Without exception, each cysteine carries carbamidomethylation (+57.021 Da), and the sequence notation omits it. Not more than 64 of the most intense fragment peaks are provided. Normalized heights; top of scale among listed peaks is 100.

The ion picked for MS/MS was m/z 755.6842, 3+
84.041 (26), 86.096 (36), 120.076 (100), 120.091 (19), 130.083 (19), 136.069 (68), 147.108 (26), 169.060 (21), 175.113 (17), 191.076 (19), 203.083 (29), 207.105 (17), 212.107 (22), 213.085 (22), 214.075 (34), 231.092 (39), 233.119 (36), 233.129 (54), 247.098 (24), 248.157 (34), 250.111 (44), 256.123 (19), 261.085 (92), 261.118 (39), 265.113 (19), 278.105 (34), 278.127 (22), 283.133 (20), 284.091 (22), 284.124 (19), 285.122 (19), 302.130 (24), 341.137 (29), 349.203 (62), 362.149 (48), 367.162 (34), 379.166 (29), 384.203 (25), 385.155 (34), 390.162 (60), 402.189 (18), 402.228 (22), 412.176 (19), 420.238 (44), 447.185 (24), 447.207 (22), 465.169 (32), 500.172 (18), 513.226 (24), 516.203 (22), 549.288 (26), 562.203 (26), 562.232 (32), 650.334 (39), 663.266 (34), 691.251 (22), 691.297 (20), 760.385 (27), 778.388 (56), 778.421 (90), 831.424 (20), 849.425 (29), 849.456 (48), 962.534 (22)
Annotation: y(2) 248.16 | y(3) 349.20 | y(4) 420.24 | y(5) 549.29 | y(6) 650.33 | y(8) 778.39 | y(9) 849.43 | y(10) 962.53 | b(3) 379.17 | y(1)-NH3 130.08 | y(4)-H2O 402.23 | y(8)-H2O 760.39 | y(9)-H2O 831.42 | b(2)-NH3 261.09 | int PYE 390.16 | int PYEG 447.19 | int PYEGDE 691.25 | L/I immonium 86.10
Best candidate: NYTPYEGDESFLAGATEATTK
Reliability: good
Next best: none found
Modified residues: none; Chemical formula: C99H145N23O38; Error: +8.2 ppm; Bonds covered: 9 of 20; Neutral mass: 2264.031 Da; Order not fixed by the main ion series: N1-T3, P4-F11, G14-A15, T20-K21

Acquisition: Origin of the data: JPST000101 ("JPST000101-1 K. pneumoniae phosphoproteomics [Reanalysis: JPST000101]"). This one is from Klebsiella pneumoniae. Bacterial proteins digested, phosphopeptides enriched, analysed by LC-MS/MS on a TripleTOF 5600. Sample details: extract: phosphopeptide enrichment. Proteolysis was carried out with trypsin. Instrument: TripleTOF 5600.